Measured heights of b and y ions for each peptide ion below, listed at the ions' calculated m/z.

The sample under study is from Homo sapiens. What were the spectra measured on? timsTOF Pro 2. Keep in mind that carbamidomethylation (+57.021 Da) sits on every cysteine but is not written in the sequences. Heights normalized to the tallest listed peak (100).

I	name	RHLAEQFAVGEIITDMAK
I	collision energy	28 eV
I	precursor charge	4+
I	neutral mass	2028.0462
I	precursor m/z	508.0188
239.648	57.4 "b4(2+)"
349.190	21.5 "y3"
368.198	40.2 "b6(2+)"
407.251	45.0 "b3"
441.733	72.3 "b7(2+)"
464.217	36.4 "y4"
477.251	67.5 "b8(2+)"
478.288	39.2 "b4"
526.785	49.8 "b9(2+)"
555.296	97.1 "b10(2+)"
565.265	100.0 "y5"
607.331	42.1 "b5"
619.817	46.9 "b11(2+)"
678.349	47.4 "y6"
735.390	22.0 "b6"
783.425	25.8 "b14(2+)"
791.433	55.0 "y7"
882.458	62.7 "b7"
953.495	27.3 "b8"
977.497	31.1 "y9"
1076.566	12.0 "y10"
1238.628	55.5 "b11"

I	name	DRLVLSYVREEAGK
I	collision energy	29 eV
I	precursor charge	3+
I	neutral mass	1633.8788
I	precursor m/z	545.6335
204.134	45.2 "y2"
272.135	18.1 "b2"
275.171	21.6 "y3"
385.219	30.6 "b3"
394.717	35.3 "y7(2+)"
404.214	16.3 "y4"
484.288	20.4 "b4"
519.764	6.1 "y9(2+)"
533.257	43.4 "y5"
551.822	23.6 "b9(2+)"
576.306	27.7 "y10(2+)"
597.372	21.6 "b5"
616.343	16.9 "b10(2+)"
625.841	39.6 "y11(2+)"
680.865	92.7 "b11(2+)"
682.383	44.9 "y12(2+)"
684.404	26.2 "b6"
689.358	14.3 "y6"
716.383	44.9 "b12(2+)"
744.894	100.0 "b13(2+)"
788.426	24.2 "y7"
847.467	14.6 "b7"
946.536	18.7 "b8"
951.489	27.7 "y8"
1038.521	44.9 "y9"

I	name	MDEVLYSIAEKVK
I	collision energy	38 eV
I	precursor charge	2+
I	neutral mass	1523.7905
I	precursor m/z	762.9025
247.075	55.6 "b2"
374.276	19.4 "y3"
376.117	100.0 "b3"
475.186	62.3 "b4"
503.319	81.7 "y4"
574.356	51.2 "y5"
588.270	21.0 "b5"
687.440	71.8 "y6"
751.333	17.1 "b6"
774.472	86.1 "y7"
937.535	86.1 "y8"
951.449	36.9 "b8"
1022.486	42.8 "b9"
1050.619	90.1 "y9"
1149.688	43.3 "y10"
1278.730	18.7 "y11"
1279.624	21.0 "b11"
1378.692	20.2 "b12"
1393.757	26.6 "y12"

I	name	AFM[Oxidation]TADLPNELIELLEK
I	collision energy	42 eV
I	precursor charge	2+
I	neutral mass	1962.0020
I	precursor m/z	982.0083
366.148	36.3 "b3"
389.239	32.1 "y3"
467.196	17.0 "b4"
502.324	27.4 "y4"
538.233	30.2 "b5"
631.366	33.0 "y5"
653.260	100.0 "b6"
744.450	26.9 "y6"
766.344	75.5 "b7"
857.534	48.6 "y7"
863.397	23.6 "b8"
977.440	51.4 "b9"
1106.482	15.6 "b10"
1197.672	68.4 "y10"
1310.757	18.4 "y11"
1332.650	42.5 "b12"
1425.784	54.7 "y12"
1461.693	11.8 "b13"
1597.868	16.5 "y14"

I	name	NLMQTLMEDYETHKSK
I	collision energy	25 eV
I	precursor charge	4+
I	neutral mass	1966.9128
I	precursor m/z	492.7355
228.134	19.6 "b2"
359.175	82.4 "b3"
446.730	100.0 "y7(2+)"
499.299	63.4 "y4"
504.243	68.6 "y8(2+)"
568.765	62.1 "y9(2+)"
588.281	57.5 "b5"
600.346	77.1 "y5"
634.285	52.9 "y10(2+)"
729.389	18.3 "y6"
805.380	64.1 "y13(2+)"
892.452	5.9 "y7"
1007.479	37.3 "y8"
1136.522	12.4 "y9"

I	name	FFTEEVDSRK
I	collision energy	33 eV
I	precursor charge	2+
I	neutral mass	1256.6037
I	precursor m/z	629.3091
295.144	42.1 "b2"
303.214	87.2 "y2"
390.246	66.9 "y3"
396.192	36.1 "b3"
505.273	88.0 "y4"
525.234	6.8 "b4"
604.341	74.4 "y5"
654.277	39.8 "b5"
733.384	72.9 "y6"
753.345	79.0 "b6"
862.427	100.0 "y7"
868.372	39.1 "b7"
963.474	88.0 "y8"
1110.543	26.3 "y9"
1111.505	40.6 "b9"

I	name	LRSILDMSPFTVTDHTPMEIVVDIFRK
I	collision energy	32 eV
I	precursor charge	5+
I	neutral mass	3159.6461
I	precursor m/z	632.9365
563.366	80.6 "y4"
673.879	90.3 "y11(2+)"
678.393	68.0 "y5"
698.420	79.6 "b6"
724.403	100.0 "y12(2+)"
777.462	80.6 "y6"
829.460	28.1 "b7"
876.530	48.5 "y7"
916.492	93.2 "b8"
989.614	27.2 "y8"

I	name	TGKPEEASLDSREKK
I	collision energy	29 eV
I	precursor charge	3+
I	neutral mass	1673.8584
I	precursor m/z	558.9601
384.224	48.0 "b4"
400.693	66.4 "b8(2+)"
647.383	26.0 "y5"
694.854	100.0 "y12(2+)"
700.836	35.7 "b13(2+)"
758.902	32.1 "y13(2+)"
762.410	22.4 "y6"
800.378	36.1 "b8"
1028.490	10.8 "b10"
1162.606	14.4 "y10"

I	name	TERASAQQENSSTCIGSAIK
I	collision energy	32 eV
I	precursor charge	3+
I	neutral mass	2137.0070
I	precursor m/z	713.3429
372.685	17.4 "b7(2+)"
374.705	66.3 "y7(2+)"
387.199	14.5 "b3"
425.229	37.6 "y8(2+)"
436.715	100.0 "b8(2+)"
468.745	37.9 "y9(2+)"
475.287	65.6 "y5"
501.236	61.3 "b9(2+)"
512.261	52.8 "y10(2+)"
545.268	49.6 "b5"
558.257	12.8 "b10(2+)"
569.282	35.4 "y11(2+)"
588.372	29.1 "y6"
601.773	76.6 "b11(2+)"
616.305	75.5 "b6"
633.803	25.5 "y12(2+)"
645.289	35.8 "b12(2+)"
695.813	31.6 "b13(2+)"
697.833	33.0 "y13(2+)"
744.363	30.5 "b7"
748.402	30.9 "y7"
761.862	15.6 "y14(2+)"
775.829	47.2 "b14(2+)"
849.450	74.1 "y8"
872.422	39.7 "b8"
904.397	39.4 "b17(2+)"
936.482	35.4 "y9"
954.466	25.2 "y18(2+)"
1001.465	34.0 "b9"
1023.514	25.5 "y10"
1115.508	3.2 "b10"
1137.557	22.3 "y11"
1266.599	21.6 "y12"
1390.619	28.0 "b13"
1394.658	20.9 "y13"
1550.650	18.8 "b14"

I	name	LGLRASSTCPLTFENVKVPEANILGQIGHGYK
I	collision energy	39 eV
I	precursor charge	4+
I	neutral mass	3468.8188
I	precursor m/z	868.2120
367.198	20.4 "y3"
401.714	17.1 "y7(2+)"
430.225	12.6 "y8(2+)"
473.742	35.7 "b9(2+)"
486.767	100.0 "y9(2+)"
511.335	33.4 "b5"
522.269	49.4 "b10(2+)"
561.278	39.4 "y5"
578.811	25.7 "b11(2+)"
598.367	29.7 "b6"
629.335	41.3 "b12(2+)"
635.849	33.8 "y12(2+)"
674.362	25.3 "y6"
748.896	39.0 "y14(2+)"
767.390	45.0 "b14(2+)"
786.447	13.4 "b8"
798.431	44.6 "y15(2+)"
802.421	37.5 "y7"
824.412	47.9 "b15(2+)"
859.442	91.5 "y8"
862.478	41.3 "y16(2+)"
873.946	28.6 "b16(2+)"
912.012	34.6 "y17(2+)"
937.993	42.7 "b17(2+)"
946.477	39.4 "b9"
972.526	20.4 "y9"
987.527	27.1 "b18(2+)"
1033.555	36.1 "y19(2+)"
1100.575	33.4 "b20(2+)"
1107.089	31.2 "y20(2+)"
1156.614	3.3 "b11"
1157.613	47.9 "y21(2+)"
1193.115	48.7 "b22(2+)"
1199.653	37.2 "y11"
1214.155	3.7 "y22(2+)"
1249.657	32.7 "b23(2+)"
1262.682	28.6 "y23(2+)"
1306.199	9.3 "b24(2+)"
1342.697	33.1 "y24(2+)"

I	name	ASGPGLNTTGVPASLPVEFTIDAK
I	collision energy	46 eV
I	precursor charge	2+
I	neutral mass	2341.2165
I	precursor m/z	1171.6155
333.177	69.6 "y3"
547.309	81.2 "y5"
698.347	58.1 "b8"
799.394	62.5 "b9"
823.420	100.0 "y7"
955.484	37.5 "b11"
1019.541	49.1 "y9"
1123.574	54.4 "b13"
1219.657	51.8 "y11"
1323.690	56.2 "b15"
1387.747	26.8 "y13"
1420.743	60.7 "b16"